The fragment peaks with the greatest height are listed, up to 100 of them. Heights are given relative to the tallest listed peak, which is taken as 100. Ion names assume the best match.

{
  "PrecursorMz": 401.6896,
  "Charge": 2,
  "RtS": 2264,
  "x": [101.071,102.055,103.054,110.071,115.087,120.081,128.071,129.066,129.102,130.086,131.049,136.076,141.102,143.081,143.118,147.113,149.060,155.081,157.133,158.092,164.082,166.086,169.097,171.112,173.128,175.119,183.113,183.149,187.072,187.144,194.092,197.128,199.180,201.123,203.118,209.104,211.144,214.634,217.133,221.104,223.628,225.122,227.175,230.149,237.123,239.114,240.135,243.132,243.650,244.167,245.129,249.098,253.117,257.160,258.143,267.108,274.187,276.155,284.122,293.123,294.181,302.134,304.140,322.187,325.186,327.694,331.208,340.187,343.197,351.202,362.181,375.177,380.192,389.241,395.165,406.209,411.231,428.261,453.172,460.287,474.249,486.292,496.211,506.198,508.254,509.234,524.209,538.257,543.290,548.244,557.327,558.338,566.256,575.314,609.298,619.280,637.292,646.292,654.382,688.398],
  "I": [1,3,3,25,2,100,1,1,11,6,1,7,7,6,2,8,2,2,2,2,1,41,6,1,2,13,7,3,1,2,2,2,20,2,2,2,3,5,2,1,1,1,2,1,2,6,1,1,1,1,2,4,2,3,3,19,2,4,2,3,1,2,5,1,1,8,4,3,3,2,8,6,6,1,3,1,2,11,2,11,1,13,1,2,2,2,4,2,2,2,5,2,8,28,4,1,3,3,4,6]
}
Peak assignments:
166.086	y1
237.123	y2
267.108	b2
380.192	b3
509.234	b4
566.256	b5
637.292	b6
249.098	b2-H2O
362.181	b3-H2O
548.244	b5-H2O
619.280	b6-H2O
239.114	a2
538.257	a5
609.298	a6
101.071	int GA-CO
129.066	int GA
187.072	int EG
225.122	int EI-H2O
243.132	int EI
102.055	imm(E)
110.071	imm(H)
120.081	imm(F)
Proposed peptide: HEIEGAF, probability 95%
Precursor error: -1.3 ppm | Explained intensity: 44% | Cleavages seen: 5 of 6 | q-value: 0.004 | Observed mass: 801.365 Da | Residues whose order the peaks leave open: H1-E2

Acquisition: Organism: Drosophila melanogaster. Digest: trypsin. Spectra were recorded on Q Exactive using HCD fragmentation.